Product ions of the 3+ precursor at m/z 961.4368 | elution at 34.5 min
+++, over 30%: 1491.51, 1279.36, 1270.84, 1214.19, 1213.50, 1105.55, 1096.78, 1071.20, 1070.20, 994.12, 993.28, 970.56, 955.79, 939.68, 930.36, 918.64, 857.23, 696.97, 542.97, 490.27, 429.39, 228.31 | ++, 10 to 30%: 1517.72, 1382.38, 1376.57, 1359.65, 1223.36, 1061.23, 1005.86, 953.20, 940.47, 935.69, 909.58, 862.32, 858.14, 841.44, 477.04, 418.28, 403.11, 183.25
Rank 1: INDNSEAPAHLQTDFQMLHQDESNK
Reliability: probable, 90%
Mods: none; Molecular formula: C120H184N36O45S; Calculated monoisotopic mass: 2881.2937 Da; Precursor mass error: -1.8 ppm; Share of listed intensity explained: 44%; Protein match: OTU domain-containing protein 3 (OTUD3, Q5T2D3); Position in protein: 189-213; Measured neutral mass: 2881.289 Da; Order taken from the database: I1-N2, S5-E6, A9-T13, F15-M17, H19-D21, E22-K25
Peak assignments: b2 = 228.31, y7²⁺ = 429.39, y4 = 477.04, b8 = 841.44, y7 = 857.23, y7 M+1 = 858.14, p-H2O³⁺ = 955.79, y8 = 970.56, y18-H2O²⁺ = 1061.23, y18²⁺ = 1070.20, y19²⁺ = 1105.55, y21²⁺ = 1213.50, y22²⁺ = 1270.84, b24-H2O²⁺ or y11-NH3 = 1359.65, y11 = 1376.57, y12 = 1491.51

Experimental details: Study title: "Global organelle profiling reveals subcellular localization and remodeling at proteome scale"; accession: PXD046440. The study's record names Homo sapiens and Human coronavirus OC43. Sample conditions: strain: HEK293; material: cells. Protein cleavage by trypsin. Spectra were acquired by HCD fragmentation; the instrument was Orbitrap Fusion Lumos. Fragment tolerance: 0.5 m/z.